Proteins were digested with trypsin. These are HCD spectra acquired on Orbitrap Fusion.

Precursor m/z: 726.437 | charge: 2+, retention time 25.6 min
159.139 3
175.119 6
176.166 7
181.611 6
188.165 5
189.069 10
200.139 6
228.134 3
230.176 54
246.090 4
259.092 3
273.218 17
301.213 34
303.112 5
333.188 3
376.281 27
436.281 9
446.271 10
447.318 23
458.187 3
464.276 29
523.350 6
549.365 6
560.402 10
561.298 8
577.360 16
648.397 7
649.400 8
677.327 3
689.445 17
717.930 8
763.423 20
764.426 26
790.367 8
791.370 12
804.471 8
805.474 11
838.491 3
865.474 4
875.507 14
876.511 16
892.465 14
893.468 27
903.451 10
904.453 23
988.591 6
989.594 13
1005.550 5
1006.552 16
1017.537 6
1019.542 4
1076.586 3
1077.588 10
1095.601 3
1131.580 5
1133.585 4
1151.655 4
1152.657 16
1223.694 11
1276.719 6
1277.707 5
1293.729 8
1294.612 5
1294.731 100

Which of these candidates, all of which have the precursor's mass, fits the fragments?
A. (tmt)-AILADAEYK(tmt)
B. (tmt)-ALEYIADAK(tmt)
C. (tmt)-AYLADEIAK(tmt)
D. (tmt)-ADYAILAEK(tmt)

Choice C, (tmt)-AYLADEIAK(tmt). The counts of b and y ions that match are 4 for A, 6 for B, 16 for C and 7 for D.

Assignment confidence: 99%
Peak assignments:
y1 376.28
y2 447.32
y3 560.40
y4 689.45
y5 804.47
y6 875.51
y7 988.59
y8 1151.66
b1 301.21
b2 464.28
b3 577.36
b4 648.40
b5 763.42
b6 892.47
b7 1005.55
b8 1076.59
b2-H2O 446.27
a1 273.22
a2 436.28
a3 549.37
p-NH3++ 717.93